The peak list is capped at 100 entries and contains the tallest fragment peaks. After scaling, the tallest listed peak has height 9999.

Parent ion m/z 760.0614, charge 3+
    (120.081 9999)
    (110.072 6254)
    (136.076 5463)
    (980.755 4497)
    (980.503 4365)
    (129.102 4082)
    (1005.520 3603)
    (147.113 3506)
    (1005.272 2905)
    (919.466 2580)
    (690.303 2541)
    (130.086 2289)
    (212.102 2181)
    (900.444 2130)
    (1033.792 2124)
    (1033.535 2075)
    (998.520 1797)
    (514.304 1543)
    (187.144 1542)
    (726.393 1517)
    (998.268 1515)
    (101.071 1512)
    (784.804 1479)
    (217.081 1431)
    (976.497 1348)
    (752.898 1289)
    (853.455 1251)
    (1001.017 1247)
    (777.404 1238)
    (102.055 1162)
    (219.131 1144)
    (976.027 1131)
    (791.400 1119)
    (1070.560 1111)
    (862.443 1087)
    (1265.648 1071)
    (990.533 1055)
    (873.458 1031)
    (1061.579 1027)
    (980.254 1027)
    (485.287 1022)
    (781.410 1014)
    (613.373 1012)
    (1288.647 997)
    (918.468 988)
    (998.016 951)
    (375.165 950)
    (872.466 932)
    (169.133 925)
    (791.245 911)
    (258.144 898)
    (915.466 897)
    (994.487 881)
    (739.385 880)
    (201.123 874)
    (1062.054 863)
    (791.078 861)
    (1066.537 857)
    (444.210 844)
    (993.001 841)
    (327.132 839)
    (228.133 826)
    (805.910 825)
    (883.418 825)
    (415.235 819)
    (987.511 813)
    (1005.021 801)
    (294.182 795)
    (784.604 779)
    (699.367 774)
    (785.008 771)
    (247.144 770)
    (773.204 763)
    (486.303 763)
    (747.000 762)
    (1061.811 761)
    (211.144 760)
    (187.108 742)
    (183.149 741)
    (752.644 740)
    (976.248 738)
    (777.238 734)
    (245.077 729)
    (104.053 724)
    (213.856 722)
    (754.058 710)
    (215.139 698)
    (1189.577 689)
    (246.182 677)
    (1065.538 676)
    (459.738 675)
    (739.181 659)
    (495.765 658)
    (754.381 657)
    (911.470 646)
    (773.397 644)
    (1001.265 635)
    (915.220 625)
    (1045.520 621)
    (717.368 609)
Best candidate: RAAMMEPLIGFAHGQINFFK
Confidence: 99%
Calculated monoisotopic mass: 2277.1551 Da
Intensity explained: 35%
Backbone bonds with an ion: 11 of 19
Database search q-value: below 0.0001
Protein: DCC-interacting protein 13-beta (Appl2, Q8K3G9)
Location: 193-212
Taxon: Mus musculus
Measured neutral mass: 2277.162 Da
Explained peaks: 101.071 -> imm(Q); 102.055 -> imm(E); 104.053 -> imm(M); 110.072 -> imm(H); 120.081 -> imm(F); 129.102 -> y1-H2O; 130.086 -> y1-NH3; 147.113 -> y1; 294.182 -> y2; 495.765 -> y8++; 690.303 -> b6; 754.058 -> precursor-H2O+++; 754.381 -> precursor-NH3+++; 805.910 -> b15++; 853.455 -> y7; 862.443 -> b16++; 883.418 -> b8-NH3; 900.444 -> b8; 919.466 -> b17++; 993.001 -> b18++; 1066.537 -> b19++; 1070.560 -> b10; 1265.648 -> y11; 1288.647 -> b12

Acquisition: Species of origin: Mus musculus. Brain regions lysed in SDS; MED FASP digestion with LysC then trypsin without cysteine alkylation; LC-MS/MS on Q Exactive HF; MaxQuant analysis with total protein approach quantification. Recorded for this sample: strain: C57BL/10J; extract: SDS lysate, MED FASP LysC and trypsin digest. Proteins were proteolysed with trypsin. Fragmentation: HCD; instrument: Q Exactive HF.